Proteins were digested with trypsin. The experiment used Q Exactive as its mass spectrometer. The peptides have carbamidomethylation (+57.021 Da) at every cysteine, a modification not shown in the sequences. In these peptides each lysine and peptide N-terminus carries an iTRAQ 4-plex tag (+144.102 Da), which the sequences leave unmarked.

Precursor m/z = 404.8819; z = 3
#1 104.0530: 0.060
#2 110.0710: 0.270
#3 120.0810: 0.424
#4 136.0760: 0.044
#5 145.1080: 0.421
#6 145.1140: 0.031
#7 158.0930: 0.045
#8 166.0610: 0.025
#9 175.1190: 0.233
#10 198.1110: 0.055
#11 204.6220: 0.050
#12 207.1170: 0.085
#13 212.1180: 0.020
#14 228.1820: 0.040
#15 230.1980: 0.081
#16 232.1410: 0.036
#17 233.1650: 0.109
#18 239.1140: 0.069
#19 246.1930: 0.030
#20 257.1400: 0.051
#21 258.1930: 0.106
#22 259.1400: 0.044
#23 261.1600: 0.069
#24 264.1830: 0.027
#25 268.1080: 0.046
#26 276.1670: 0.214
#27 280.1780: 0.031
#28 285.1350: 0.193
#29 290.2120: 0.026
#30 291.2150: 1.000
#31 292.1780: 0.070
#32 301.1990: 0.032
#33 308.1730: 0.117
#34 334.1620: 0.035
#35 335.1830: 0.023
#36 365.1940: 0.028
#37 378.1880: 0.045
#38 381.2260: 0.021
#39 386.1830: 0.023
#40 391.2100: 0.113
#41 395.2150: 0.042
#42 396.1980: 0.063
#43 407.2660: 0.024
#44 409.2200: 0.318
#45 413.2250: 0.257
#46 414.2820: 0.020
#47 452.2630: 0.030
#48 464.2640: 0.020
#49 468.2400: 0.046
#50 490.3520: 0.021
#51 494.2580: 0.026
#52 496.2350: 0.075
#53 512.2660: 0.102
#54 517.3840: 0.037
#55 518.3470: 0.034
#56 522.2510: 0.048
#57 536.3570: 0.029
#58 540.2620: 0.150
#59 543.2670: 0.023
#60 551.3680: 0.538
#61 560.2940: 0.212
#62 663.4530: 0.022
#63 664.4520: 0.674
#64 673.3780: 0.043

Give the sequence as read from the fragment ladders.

Taking the precursor at m/z 404.8819 with its charge of 3+, we get a neutral mass of 1211.624 Da.

In the y series, reading runs from the C-terminus and begins at water plus a proton (19.018):
y1 175.1190: +156.1012 = R
y2 276.1670: +101.0480 = T
y3 413.2250: +137.0580 = H
y4 560.2940: +147.0690 = F
y5 673.3780: +113.0840 = L/I
From the end of the y ladder to the whole peptide (MH+): 539.25 = residues not identified by this step

b ladder (N-terminus first), start = proton (1.007):
b1 308.1730: +307.1657 = Y with the terminal +144.10
b2 409.2200: +101.0470 = T
b3 540.2620: +131.0420 = M

YTMIFHTR matches; calculated mass 1211.624 Da. Note that the steps do not separate L from I.

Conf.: very high
Annotation:
104.0530 immonium M
110.0710 immonium H
120.0810 immonium F
136.0760 immonium Y
145.1080 cleaved tag
158.0930 y1-NH3
175.1190 y1
198.1110 y3-H2O 2+
207.1170 y3 2+
233.1650 int(IF-CO)
239.1140 int(HT)
257.1400 int(FH-CO)
259.1400 y2-NH3
261.1600 int(IF)
276.1670 y2
280.1780 a1
285.1350 int(FH)
308.1730 b1
381.2260 a2
386.1830 int(FHT)
391.2100 b2-H2O
395.2150 y3-H2O
396.1980 y3-NH3
409.2200 b2
413.2250 y3
512.2660 a3
522.2510 b3-H2O
540.2620 b3
543.2670 y4-NH3
560.2940 y4
673.3780 y5